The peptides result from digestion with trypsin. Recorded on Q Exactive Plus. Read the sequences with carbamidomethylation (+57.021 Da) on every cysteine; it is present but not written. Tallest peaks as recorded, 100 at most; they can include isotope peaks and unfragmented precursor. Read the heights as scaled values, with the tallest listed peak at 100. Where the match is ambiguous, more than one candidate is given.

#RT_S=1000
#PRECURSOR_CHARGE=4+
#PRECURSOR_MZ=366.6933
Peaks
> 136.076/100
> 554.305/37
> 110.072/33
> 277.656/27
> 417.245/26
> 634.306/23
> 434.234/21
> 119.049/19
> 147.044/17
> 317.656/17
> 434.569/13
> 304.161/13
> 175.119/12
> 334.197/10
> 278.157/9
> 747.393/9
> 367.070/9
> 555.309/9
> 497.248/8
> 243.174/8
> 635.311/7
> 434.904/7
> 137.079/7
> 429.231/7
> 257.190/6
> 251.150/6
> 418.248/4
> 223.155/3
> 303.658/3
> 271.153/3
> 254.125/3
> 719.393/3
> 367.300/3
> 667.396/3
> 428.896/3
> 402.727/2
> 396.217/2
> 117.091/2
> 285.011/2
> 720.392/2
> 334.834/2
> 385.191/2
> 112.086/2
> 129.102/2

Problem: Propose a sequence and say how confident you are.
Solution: YNRPEHIHIER [99%]

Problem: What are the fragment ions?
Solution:
175.119,y1
304.161,y2
417.245,y3
554.305,y4
277.656,y4++
334.197,y5++
402.727,y6++
396.217,y9+++
434.234,y10+++
223.155,internal HI-CO
251.150,internal HI
271.153,internal NR
497.248,internal NRPE
110.072,Imm-H
112.086,Imm-R-NH3
136.076,Imm-Y
137.079,Imm-Y isotope
278.157,y4++ isotope
418.248,y3 isotope
434.569,y10+++ isotope
434.904,y10+++ 2nd isotope
555.309,y4 isotope

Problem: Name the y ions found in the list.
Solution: y1, y2, y3, y4, y5, y6, y9 and y10.

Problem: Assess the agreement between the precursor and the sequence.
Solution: Computed m/z 366.6930, giving +0.8 ppm error.